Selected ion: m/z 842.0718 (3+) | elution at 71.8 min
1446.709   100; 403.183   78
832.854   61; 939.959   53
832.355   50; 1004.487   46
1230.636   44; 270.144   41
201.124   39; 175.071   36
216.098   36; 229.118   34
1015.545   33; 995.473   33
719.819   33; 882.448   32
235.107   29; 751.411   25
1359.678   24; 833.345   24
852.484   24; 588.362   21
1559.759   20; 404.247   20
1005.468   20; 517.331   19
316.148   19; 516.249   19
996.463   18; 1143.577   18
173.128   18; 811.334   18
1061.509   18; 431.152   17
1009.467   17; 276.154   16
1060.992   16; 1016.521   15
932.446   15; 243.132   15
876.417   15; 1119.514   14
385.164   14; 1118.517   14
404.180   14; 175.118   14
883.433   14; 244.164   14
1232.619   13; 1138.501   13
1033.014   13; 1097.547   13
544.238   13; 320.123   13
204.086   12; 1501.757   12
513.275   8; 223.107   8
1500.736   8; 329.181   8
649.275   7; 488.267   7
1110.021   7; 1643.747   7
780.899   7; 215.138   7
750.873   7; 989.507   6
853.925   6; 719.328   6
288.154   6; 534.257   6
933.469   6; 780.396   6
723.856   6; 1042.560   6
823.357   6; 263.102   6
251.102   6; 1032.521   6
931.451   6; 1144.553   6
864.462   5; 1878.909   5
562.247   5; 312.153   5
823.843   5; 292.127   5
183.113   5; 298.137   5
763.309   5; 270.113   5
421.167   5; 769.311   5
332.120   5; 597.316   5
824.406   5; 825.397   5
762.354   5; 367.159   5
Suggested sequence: SSIDIEN[Deamidated]GFISESQYTYALKEK as its M+1 isotope - high, 90%
Mods: deamidation on N7
Formula: C112H171N25O41
Theoretical neutral mass: 2522.2064 Da
Intensity explained: 55%
Bonds covered: 17 of 21
Source protein: Complement factor H (CFH, P08603)
Position in protein: 451-472
Neutral mass: 2523.194 Da (M+1 peak)
Stretches of unproven order: S13-Q14, T16-Y17, E21-K22
Identified fragments:
276.154 → y2
404.247 → y3
517.331 → y4
588.362 → y5
852.484 → y7
1015.545 → y8
1230.636 → y10
1359.678 → y11
1446.709 → y12
723.856 → y12++
780.396 → y13++
853.925 → y14++
882.448 → y15++
1878.909 → y16
939.959 → y16++
1004.487 → y17++
1118.517 → y19++
175.071 → b2
288.154 → b3
403.183 → b4
931.451 → y16-NH3++
995.473 → y17-H2O++
1110.021 → y19-NH3++
270.144 → b3-H2O
385.164 → b4-H2O
173.128 → SI-CO internal
183.113 → SI-H2O internal
201.124 → SI internal
215.138 → IE-CO internal
216.098 → SQ internal
229.118 → ID internal
235.107 → YA internal
243.132 → IE internal
292.127 → QY internal
298.137 → SID-H2O internal
316.148 → SID internal
320.123 → N[Deamidated]GF internal
780.899 → y13++ iso1

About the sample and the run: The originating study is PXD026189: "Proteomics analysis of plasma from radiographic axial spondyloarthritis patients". Sample origin: Homo sapiens. Plasma depleted of six abundant proteins (Hu6 affinity cartridge), short SDS-PAGE migration, single band excised, trypsin digestion, label-free LC-MS/MS on Q Exactive HF. Recorded for this sample: material: depleted plasma; treatment: adalimumab; clinical group: axial spondyloarthritis, responder. Digestion of the proteins employed trypsin. The peptides were measured on Q Exactive HF.